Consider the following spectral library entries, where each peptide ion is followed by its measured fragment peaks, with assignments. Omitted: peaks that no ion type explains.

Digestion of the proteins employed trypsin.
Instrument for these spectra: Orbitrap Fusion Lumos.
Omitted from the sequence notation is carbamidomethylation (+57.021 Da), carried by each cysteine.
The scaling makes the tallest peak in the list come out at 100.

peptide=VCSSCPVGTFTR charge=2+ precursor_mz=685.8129
- (133.043,8) "imm(C(cam))"
- (175.119,5) "y1"
- (220.074,3) "internal-CS-CO"
- (232.111,9) "a2"
- (248.069,6) "internal-CS"
- (258.088,2) "internal-CP"
- (260.106,25) "b2"
- (276.166,3) "y2"
- (317.091,9) "internal-CSS-H2O"
- (329.126,3) "b3-H2O"
- (335.102,4) "internal-CSS"
- (347.137,5) "b3"
- (416.158,4) "b4-H2O"
- (423.232,3) "y3"
- (581.303,21) "y5"
- (680.372,3) "y6"
- (759.416,3) "y7-H2O"
- (760.399,4) "y7-NH3"
- (777.424,100) "y7"
- (937.454,28) "y8"
- (1024.486,32) "y9"
- (1111.516,89) "y10"
- (1271.553,7) "y11"
Probability: 99%